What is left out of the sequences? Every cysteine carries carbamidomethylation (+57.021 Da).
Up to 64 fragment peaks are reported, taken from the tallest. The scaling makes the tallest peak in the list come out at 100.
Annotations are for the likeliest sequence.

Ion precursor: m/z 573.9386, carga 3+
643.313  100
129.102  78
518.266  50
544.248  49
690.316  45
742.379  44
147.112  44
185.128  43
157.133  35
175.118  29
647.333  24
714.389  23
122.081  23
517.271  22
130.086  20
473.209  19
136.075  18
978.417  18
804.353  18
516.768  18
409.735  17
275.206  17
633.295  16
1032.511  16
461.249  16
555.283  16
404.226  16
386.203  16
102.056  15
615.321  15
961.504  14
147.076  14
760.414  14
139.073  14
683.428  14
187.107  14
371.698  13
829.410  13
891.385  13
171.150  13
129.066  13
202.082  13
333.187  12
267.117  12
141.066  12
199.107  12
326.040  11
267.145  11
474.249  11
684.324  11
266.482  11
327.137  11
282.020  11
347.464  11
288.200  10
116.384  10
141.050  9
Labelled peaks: 175.118 is y1; 333.187 is y3; 404.226 is y4; 461.249 is y5; 518.266 is y6; 633.295 is y7; 690.316 is y8; 804.353 is y9; 891.385 is y10; 978.417 is y11; 473.209 is b4; 544.248 is b5; 643.313 is b6; 742.379 is b7; 371.698 is b7(2+); 829.410 is b8; 615.321 is a6; 714.389 is a7
Top candidate: SRNDAVVSSNGN(+0.98)GGAASR
Est. probability: 99%
Molecular formula: C65H110N26O29
Theoretical neutral mass: 1718.7932 Da
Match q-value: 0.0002
Organism: Marchantia polymorpha
Order taken from the database: S1-D4, A16-S17

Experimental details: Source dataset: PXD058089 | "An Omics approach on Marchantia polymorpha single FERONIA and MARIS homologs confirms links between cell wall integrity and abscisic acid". The sample was obtained from Marchantia polymorpha. The digestion used trypsin. Instrument = Q Exactive Plus; fragmentation = HCD.